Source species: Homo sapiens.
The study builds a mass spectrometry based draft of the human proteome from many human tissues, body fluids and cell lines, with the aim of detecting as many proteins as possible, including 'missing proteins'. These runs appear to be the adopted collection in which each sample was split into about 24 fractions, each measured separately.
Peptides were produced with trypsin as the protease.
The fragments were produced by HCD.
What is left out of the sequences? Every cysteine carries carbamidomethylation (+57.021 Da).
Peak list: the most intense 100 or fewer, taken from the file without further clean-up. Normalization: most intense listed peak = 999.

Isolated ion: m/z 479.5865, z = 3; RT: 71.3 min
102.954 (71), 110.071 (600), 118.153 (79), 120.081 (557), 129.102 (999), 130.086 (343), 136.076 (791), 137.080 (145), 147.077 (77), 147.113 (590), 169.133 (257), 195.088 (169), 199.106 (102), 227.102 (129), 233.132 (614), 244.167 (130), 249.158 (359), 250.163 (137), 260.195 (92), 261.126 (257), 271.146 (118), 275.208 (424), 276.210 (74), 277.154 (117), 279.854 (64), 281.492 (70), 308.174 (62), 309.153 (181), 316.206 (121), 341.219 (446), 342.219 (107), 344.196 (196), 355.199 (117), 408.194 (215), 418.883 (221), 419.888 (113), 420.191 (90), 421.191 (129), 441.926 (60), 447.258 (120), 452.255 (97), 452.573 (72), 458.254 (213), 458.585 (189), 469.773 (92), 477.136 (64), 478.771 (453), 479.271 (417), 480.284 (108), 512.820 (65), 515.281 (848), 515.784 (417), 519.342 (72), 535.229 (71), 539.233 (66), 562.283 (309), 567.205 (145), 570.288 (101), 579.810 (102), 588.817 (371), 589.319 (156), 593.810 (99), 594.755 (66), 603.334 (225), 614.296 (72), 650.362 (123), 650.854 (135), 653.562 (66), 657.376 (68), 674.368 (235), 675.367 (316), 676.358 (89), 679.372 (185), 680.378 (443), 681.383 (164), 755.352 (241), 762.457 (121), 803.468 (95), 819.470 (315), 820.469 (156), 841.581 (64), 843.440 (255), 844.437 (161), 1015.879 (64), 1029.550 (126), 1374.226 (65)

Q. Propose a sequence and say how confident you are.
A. M(+15.99)LFPEKLDGDKK
P(correct): 99%
Competing matches: none

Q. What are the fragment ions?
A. y1 at 147.11, y2 at 275.21, y4 at 447.26, y5 at 562.28, y6 at 675.37, y7 at 803.47, y9 at 1029.55, y9^2+ at 515.28, y10^2+ at 588.82, b2 at 261.13, b3 at 408.19, y1-H2O at 129.10, y1-NH3 at 130.09, y10-H2O^2+ at 579.81, b3-CH4SO at 344.20, b5-CH4SO at 570.29, a2 at 233.13, p-CH4SO^3+ at 458.25, internal PEK at 355.20, F immonium at 120.08, y2 isotope at 276.21, p-CH4SO^3+ isotope at 458.59, y9^2+ isotope at 515.78, y10^2+ isotope at 589.32

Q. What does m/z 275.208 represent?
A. The ion at m/z 275.208 is y2, corresponding to the last 2 residues (KK), charge 1+.